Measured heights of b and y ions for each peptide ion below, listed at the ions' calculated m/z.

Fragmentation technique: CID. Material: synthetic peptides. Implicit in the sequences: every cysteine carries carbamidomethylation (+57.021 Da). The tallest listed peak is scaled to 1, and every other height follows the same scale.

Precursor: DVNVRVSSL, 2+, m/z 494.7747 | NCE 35
215.1026:0.28[b2] 219.1339:0.37[y2] 281.1714:0.01[y5^2] 292.6612:0.01[b5^2] 306.1660:0.10[y3] 329.1456:0.17[b3] 342.1954:0.01[b6^2] 385.7114:0.02[b7^2]
387.7271:0.17[y7^2] 405.2344:0.19[y4] 428.2140:0.21[b4] 429.2274:0.23[b8^2] 437.2613:0.04[y8^2] 561.3355:0.48[y5] 584.3151:0.29[b5] 660.4039:0.19[y6]
683.3835:0.24[b6] 770.4155:0.62[b7] 774.4468:1.00[y7] 857.4476:0.22[b8] 873.5153:0.01[y8]

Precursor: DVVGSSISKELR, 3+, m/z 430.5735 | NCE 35
175.1190:0.01[y1] 209.1264:0.01[y3^2] 215.1026:0.19[b2] 273.1739:0.01[y4^2] 288.2030:0.01[y2] 314.1711:0.05[b3] 371.1925:0.01[b4] 373.2320:0.01[y6^2]
416.7480:0.01[y7^2] 417.2456:0.01[y3] 458.2245:0.01[b5] 460.2640:0.01[y8^2] 488.7747:0.37[y9^2] 538.3090:1.00[y10^2] 558.3008:0.01[b11^2] 632.3726:0.01[y5]
873.4677:0.01[b9] 919.5208:0.01[y8] 976.5422:0.01[y9] 1002.5102:0.01[b10] 1075.6106:0.01[y10]

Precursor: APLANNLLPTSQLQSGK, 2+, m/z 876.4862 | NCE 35
282.1812:0.03[b3] 291.1663:0.04[y3] 353.2183:0.03[b4] 419.2249:0.03[y4] 467.2613:0.06[b5] 473.2536:0.01[y9^2] 529.7957:0.01[y10^2] 532.3090:0.06[y5]
581.3042:0.07[b6] 586.3377:0.01[y11^2] 643.3591:0.01[y12^2] 660.3675:0.15[y6] 694.3882:0.17[b7] 700.3806:0.03[y13^2] 735.8992:0.04[y14^2] 747.3995:0.06[y7]
792.4412:0.02[y15^2] 807.4723:0.46[b8] 840.9676:0.02[y16^2] 848.4472:0.09[y8] 945.5000:1.00[y9] 1005.5728:0.04[b10] 1058.5841:0.32[y10] 1092.6047:0.04[b11]
1171.6681:0.10[y11] 1220.6633:0.04[b12] 1285.7111:0.03[y12] 1333.7474:0.02[b13] 1399.7540:0.05[y13] 1461.8060:0.01[b14] 1470.7911:0.02[y14] 1548.8380:0.01[b15]
1583.8751:0.01[y15] 1605.8595:0.07[b16] 1680.9279:0.01[y16]

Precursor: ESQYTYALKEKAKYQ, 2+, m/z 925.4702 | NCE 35
310.1397:0.02[y2] 345.1405:0.04[b3] 438.2347:0.07[y3] 504.2979:0.01[y8^2] 508.2038:0.03[b4] 509.2718:0.10[y4] 607.2904:0.03[b10^2] 609.2515:0.05[b5]
621.3481:0.02[y10^2] 637.3668:0.15[y5] 671.3379:0.05[b11^2] 671.8719:0.05[y11^2] 706.8564:0.12[b12^2] 753.4036:0.10[y12^2] 766.4094:0.12[y6] 770.9039:0.38[b13^2]
772.3148:0.05[b6] 817.4329:0.08[y13^2] 843.3519:1.00[b7] 852.4356:0.40[b14^2] 860.9489:0.23[y14^2] 894.5043:0.39[y7] 956.4360:0.06[b8] 1007.5884:0.11[y8]
1078.6255:0.19[y9] 1084.5310:0.01[b9] 1213.5735:0.13[b10] 1241.6888:0.13[y10] 1341.6685:0.16[b11] 1342.7366:0.16[y11] 1412.7056:0.13[b12] 1505.7998:0.02[y12]
1540.8005:0.05[b13]

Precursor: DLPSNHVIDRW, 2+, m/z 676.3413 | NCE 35
205.0972:0.01[y1] 229.1183:0.01[b2] 326.1711:0.01[b3] 361.1983:0.06[y2] 382.1903:0.01[b7^2] 413.2031:0.01[b4] 413.2219:0.01[y6^2] 438.7323:0.01[b8^2]
470.2434:0.02[y7^2] 476.2252:0.04[y3] 513.7594:0.01[y8^2] 527.2460:0.01[b5] 562.2858:1.00[y9^2] 574.2964:0.07[b10^2] 589.3093:0.07[y4] 618.8278:0.46[y10^2]
664.3049:0.02[b6] 688.3777:0.05[y5] 763.3734:0.05[b7] 825.4366:0.05[y6] 876.4574:0.03[b8] 939.4796:0.02[y7] 991.4843:0.04[b9] 1026.5116:0.03[y8]
1123.5643:0.06[y9] 1147.5854:0.01[b10]

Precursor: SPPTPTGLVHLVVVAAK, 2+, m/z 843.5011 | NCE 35
282.1448:0.04[b3] 289.1870:0.06[y3] 383.1925:0.18[b4] 388.2554:0.11[y4] 468.3055:0.05[y9^2] 480.2453:0.03[b5] 487.3239:0.12[y5] 494.2665:0.07[b10^2]
553.3582:0.05[y11^2] 581.2930:0.04[b6] 586.3923:0.10[y6] 600.3428:0.03[b12^2] 638.3144:0.06[b7] 649.8770:0.05[b13^2] 652.4084:0.86[y13^2] 699.4112:0.13[b14^2]
699.4763:0.13[y7] 702.9323:0.09[y14^2] 734.9297:0.09[b15^2] 751.3985:0.58[b8] 751.4587:0.58[y15^2] 770.4483:0.19[b16^2] 799.9850:0.96[y16^2] 836.5353:0.16[y8]
850.4669:0.03[b9] 935.6036:0.20[y9] 987.5258:0.07[b10] 1048.6877:0.11[y10] 1100.6099:0.11[b11] 1105.7092:0.14[y11] 1199.6783:0.15[b12] 1206.7568:0.06[y12]
1298.7467:0.14[b13] 1303.8097:1.00[y13] 1397.8151:0.19[b14] 1404.8573:0.27[y14] 1468.8522:0.08[b15] 1501.9100:0.52[y15] 1539.8893:0.09[b16]

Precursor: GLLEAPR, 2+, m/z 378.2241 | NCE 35
171.1128:0.19[b2] 175.1190:0.01[y1] 272.1717:0.08[y2] 284.1969:0.29[b3] 293.1714:1.00[y5^2] 343.2088:0.32[y3] 349.7134:0.01[y6^2] 413.2395:0.19[b4]
472.2514:0.68[y4] 484.2766:0.06[b5] 581.3293:0.01[b6] 585.3355:0.65[y5]

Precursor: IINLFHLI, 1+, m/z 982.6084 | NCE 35
341.2183:0.02[b3] 382.2449:0.12[y3] 454.3024:0.01[b4] 529.3133:0.03[y4] 601.3708:0.04[b5] 642.3973:0.02[y5] 738.4297:0.45[b6] 756.4403:0.03[y6]
851.5138:1.00[b7] 869.5244:0.05[y7]

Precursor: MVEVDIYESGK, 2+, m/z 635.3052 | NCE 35
204.1343:0.02[y2] 231.1162:0.22[b2] 291.1663:0.05[y3] 292.1397:0.01[y5^2] 348.6818:0.01[y6^2] 360.1588:0.22[b3] 406.1953:0.01[y7^2] 420.2089:0.08[y4]
455.7295:0.01[y8^2] 459.2272:0.13[b4] 520.2507:0.03[y9^2] 569.7850:0.03[y10^2] 574.2542:0.08[b5] 583.2722:0.26[y5] 687.3382:0.09[b6] 696.3563:0.12[y6]
811.3832:0.53[y7] 850.4015:0.05[b7] 910.4517:0.40[y8] 979.4441:0.05[b8] 1039.4943:1.00[y9] 1066.4762:0.02[b9] 1123.4976:0.01[b10] 1138.5626:0.08[y10]